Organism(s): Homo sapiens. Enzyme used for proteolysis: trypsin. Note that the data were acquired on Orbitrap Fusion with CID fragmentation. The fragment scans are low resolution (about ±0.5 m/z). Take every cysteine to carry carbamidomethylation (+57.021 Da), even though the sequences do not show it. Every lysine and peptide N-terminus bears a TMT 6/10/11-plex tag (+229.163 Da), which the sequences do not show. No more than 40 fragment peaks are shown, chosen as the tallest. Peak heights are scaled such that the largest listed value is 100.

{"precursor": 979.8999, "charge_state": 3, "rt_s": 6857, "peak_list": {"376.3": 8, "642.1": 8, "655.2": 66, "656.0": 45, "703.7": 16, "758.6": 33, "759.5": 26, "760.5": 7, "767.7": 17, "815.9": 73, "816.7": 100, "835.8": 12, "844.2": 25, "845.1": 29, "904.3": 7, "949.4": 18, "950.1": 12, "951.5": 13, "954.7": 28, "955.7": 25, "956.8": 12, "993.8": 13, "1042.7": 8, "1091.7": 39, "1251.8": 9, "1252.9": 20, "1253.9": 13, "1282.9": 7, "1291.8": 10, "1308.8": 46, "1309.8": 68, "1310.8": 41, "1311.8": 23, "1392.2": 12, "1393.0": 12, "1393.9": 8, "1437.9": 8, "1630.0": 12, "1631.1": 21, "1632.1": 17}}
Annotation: 376.3 -> y1+ +K, 758.6 -> y5+, 954.7 -> y7+ +PV, 1251.8 -> y10+ +PLS, 1630.0 -> y14+, 815.9 -> y14++, 951.5 -> b6+, 1308.8 -> b7+ +K, 655.2 -> b7++, 703.7 -> b8++ +P, 844.2 -> b11++ +PPS, 949.4 -> b13++ +PL, 1291.8 -> b7-NH3+
Sequence: QQSFCAKPPPSPLSPVPSVVK - 0.90
Mods: only the fixed ones; Elemental formula: C126[13C]12H224N29[15N]3O35S; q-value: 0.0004; Protein: Ras-associated and pleckstrin homology domains-containing protein 1 (RAPH1, Q70E73); Observed mass: 2936.678 Da; Order taken from the database: Q1-A6, P9-S11, P12-L13, P15-V16, P17-V20